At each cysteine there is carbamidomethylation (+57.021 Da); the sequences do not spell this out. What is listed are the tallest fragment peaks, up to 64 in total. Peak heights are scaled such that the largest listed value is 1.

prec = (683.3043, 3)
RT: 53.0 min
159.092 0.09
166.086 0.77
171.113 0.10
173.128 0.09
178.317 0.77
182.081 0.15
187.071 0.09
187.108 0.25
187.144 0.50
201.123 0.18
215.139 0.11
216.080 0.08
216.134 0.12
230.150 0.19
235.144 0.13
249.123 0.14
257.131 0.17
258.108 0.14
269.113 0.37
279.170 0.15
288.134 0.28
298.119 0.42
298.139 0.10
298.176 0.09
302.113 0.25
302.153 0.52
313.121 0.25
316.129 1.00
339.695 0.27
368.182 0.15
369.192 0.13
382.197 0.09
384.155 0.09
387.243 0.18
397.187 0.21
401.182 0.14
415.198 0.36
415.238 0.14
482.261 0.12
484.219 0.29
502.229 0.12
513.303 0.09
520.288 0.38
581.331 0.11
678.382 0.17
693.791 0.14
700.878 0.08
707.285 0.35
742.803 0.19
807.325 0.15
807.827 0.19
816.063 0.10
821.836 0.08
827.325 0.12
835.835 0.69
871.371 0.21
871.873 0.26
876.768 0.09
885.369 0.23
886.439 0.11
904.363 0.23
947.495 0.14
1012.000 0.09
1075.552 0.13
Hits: {"DAAVECHRGECQAEGVLF": "probable, 90%"}
Mods: only the fixed ones; Chemical formula: C84H130N26O30S2; Explained intensity: 22%; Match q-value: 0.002; Species: Homo sapiens
Assigned peaks:
159.092 0.09 ?
166.086 0.77 y1+
171.113 0.10 ?
173.128 0.09 ?
178.317 0.77 ?
182.081 0.15 ?
187.071 0.09 b2+
187.108 0.25 ?
187.144 0.50 ?
201.123 0.18 ?
215.139 0.11 ?
216.080 0.08 ?
216.134 0.12 ?
230.150 0.19 ?
235.144 0.13 ?
249.123 0.14 ?
257.131 0.17 ?
258.108 0.14 b3+
269.113 0.37 ?
279.170 0.15 y2+
288.134 0.28 ?
298.119 0.42 ?
298.139 0.10 ?
298.176 0.09 ?
302.113 0.25 ?
302.153 0.52 ?
313.121 0.25 ?
316.129 1.00 ?
339.695 0.27 ?
368.182 0.15 ?
369.192 0.13 ?
382.197 0.09 ?
384.155 0.09 ?
387.243 0.18 ?
397.187 0.21 ?
401.182 0.14 ?
415.198 0.36 ?
415.238 0.14 ?
482.261 0.12 ?
484.219 0.29 ?
502.229 0.12 ?
513.303 0.09 ?
520.288 0.38 ?
581.331 0.11 ?
678.382 0.17 ?
693.791 0.14 ?
700.878 0.08 ?
707.285 0.35 b12++
742.803 0.19 b13++
807.325 0.15 b14++
807.827 0.19 b14++ isotope
816.063 0.10 ?
821.836 0.08 ?
827.325 0.12 b15-NH3++
835.835 0.69 b15++
871.371 0.21 ?
871.873 0.26 ?
876.768 0.09 ?
885.369 0.23 b16++
886.439 0.11 ?
904.363 0.23 ?
947.495 0.14 ?
1012.000 0.09 ?
1075.552 0.13 ?

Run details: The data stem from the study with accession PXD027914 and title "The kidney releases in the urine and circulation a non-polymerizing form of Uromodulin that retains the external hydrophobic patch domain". Sampled organism(s): Homo sapiens. Sample details: method: Orbitrap Fusion Lumos, chymotrypsin digest, EThcD. Protein digestion was performed with chymotrypsin. Fragmentation: HCD.